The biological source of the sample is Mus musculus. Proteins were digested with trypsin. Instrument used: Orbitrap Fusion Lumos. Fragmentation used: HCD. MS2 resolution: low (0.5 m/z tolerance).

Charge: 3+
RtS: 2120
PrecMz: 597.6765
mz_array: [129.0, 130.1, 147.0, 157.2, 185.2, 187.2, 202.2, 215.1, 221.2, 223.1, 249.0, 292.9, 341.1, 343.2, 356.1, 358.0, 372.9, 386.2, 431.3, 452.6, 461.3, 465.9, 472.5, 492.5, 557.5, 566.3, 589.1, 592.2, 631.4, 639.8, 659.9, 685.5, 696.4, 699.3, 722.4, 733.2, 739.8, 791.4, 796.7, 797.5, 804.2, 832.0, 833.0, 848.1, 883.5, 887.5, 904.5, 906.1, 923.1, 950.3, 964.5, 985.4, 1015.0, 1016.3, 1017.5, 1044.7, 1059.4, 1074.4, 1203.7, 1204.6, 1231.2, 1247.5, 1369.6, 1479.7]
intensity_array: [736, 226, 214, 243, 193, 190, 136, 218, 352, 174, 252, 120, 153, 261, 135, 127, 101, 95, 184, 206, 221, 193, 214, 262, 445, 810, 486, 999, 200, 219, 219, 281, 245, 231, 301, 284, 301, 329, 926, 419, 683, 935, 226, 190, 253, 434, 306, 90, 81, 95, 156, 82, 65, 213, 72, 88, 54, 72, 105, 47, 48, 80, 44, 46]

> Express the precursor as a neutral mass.
M = (m/z − 1.00728) × 3 = 1790.008 Da.

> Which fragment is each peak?
147.0 is y1+, 791.4 is y6+, 904.5 is y7+, 1074.4 is y9+, 1203.7 is y10+, 696.4 is y12++, 739.8 is y13++, 796.7 is y14++, 832.0 is y15++, 157.2 is b3++, 887.5 is b9+, 557.5 is b11++, 129.0 is y1-H2O+, 699.3 is b7-H2O+, 1204.6 is y10+ M+1

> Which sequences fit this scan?
KAISSTEAVLNNRFIK
Probability correct: 99%

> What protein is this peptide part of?
RNA-binding protein 26 (Rbm26, Q6NZN0), residues 590 to 605.

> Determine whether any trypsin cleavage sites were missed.
Missed after K1 and R13; count 2.